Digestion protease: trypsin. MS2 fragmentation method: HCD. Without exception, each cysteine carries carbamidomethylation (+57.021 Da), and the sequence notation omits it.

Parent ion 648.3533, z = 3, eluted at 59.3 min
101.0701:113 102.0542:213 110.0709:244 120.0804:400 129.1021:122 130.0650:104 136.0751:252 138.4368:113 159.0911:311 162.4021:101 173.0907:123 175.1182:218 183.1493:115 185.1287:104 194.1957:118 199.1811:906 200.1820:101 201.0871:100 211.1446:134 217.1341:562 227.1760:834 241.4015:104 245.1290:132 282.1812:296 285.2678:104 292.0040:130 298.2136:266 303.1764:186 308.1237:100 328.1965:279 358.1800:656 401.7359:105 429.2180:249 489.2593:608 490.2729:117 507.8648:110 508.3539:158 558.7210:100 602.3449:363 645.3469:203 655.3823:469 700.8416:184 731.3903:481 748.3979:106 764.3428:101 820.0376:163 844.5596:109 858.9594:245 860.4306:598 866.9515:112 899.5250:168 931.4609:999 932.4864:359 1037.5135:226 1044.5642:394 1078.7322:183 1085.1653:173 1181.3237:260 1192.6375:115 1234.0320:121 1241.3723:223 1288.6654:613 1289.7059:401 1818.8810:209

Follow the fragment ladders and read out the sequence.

The precursor is at m/z 648.3533, its charge is 3+, and its neutral mass is 1942.038 Da.

Series: y; read from: C-terminus; start: water plus a proton (19.018):
y1 175.1182: +156.1004 = R
y2 303.1764: +128.0582 = Q
y3 489.2593: +186.0829 = W
y4 602.3449: +113.0856 = L/I
y5 731.3903: +129.0454 = E
y6 860.4306: +129.0403 = E
y7 931.4609: +71.0303 = A
y8 1044.5642: +113.1033 = L/I
y10 1288.6654: +244.1012 = tentatively F + P, or M(+15.99) + P, order unknown
MH+ minus the last y ion: 654.38 = a stretch that the mass alone does not identify

For the b series, read from the N-terminus and start from a proton (1.007):
b2 227.1760: +226.1687 = perhaps L/I + L/I
b3 298.2136: +71.0376 = A
b5 508.3539: +210.1403 = tentatively L/I + P, order unknown
b6 655.3823: +147.0284 = M(+15.99)

Partial sequence: [226.1687]A[210.1403]M(+15.99)[244.1012]LAEELWQR. Read L as L or I.

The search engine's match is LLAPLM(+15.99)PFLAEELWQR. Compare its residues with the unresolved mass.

The gap of 226.1687 is LL, calculated 226.168.
The gap of 210.1403 is PL, calculated 210.137.
The gap of 244.1012 is PF, calculated 244.121.
Whole peptide: calculated 1942.039 Da, measured 1942.038.

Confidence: near certain
Labelled peaks: y7+ at 931.4609, a2+ at 199.1811, b2+ at 227.1760, internal PLM(+15.99) at 358.1800, y10+ at 1288.6654, y3+ at 489.2593, y6+ at 860.4306, y5+ at 731.3903, b6+ at 655.3823, immonium F at 120.0804, y8+ at 1044.5642, y4+ at 602.3449, immonium W at 159.0911, internal LAP at 282.1812, b3+ at 298.2136, internal ELW at 429.2180, y14++ at 858.9594, y1+ at 175.1182, immonium E at 102.0542, y2+ at 303.1764, b5+ at 508.3539, internal PL at 211.1446, y3++ at 245.1290, internal PL-CO at 183.1493, immonium Q at 101.0701, internal LA at 185.1287, a2+ iso1 at 200.1820, internal AE at 201.0871